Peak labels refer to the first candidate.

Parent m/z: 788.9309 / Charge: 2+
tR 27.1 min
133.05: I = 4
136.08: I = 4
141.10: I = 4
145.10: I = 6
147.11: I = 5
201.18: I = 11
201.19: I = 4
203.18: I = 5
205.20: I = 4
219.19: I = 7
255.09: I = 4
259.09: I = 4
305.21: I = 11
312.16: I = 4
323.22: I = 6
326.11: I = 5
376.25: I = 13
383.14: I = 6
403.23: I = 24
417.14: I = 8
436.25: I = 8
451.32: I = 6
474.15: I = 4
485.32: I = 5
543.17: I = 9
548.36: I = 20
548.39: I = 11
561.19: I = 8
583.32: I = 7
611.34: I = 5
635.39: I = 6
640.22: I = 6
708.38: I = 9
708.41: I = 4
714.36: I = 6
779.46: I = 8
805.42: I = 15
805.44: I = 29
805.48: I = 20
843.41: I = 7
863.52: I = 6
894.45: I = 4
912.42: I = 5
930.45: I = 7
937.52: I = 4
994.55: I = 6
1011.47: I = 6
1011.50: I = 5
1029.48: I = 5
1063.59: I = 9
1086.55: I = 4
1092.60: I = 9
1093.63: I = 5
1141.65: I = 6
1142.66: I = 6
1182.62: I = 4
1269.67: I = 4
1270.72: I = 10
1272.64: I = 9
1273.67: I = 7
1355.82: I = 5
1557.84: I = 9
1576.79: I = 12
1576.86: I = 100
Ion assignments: 451.32 = y1; 863.52 = y5; 994.55 = y6; 436.25 = b1; 583.32 = b2; 714.36 = b3; 843.41 = b4; 930.45 = b5; 912.42 = b5-H2O; 1011.50 = b6-H2O; 1576.86 = precursor
Best match: [iTRAQ8plex]-MFMESVPK[iTRAQ8plex]
Reliability: very likely
Runners-up: n/a
Elemental formula: C57[13C]14H117N15[15N]2O18S2
Calculated monoisotopic mass: 1575.8614 Da
Explained intensity: 28%
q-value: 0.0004
Observed mass: 1575.847 Da
Order taken from the database: V6-P7

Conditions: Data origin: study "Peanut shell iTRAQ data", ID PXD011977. Organism: Arachis hypogaea. Conditions of this sample: run type: fraction series; material: shell; extract: high-pH reversed-phase peptide fraction; itraq channels: mixed treatment conditions. Proteins were cut into peptides with trypsin. Instrument: TripleTOF 5600.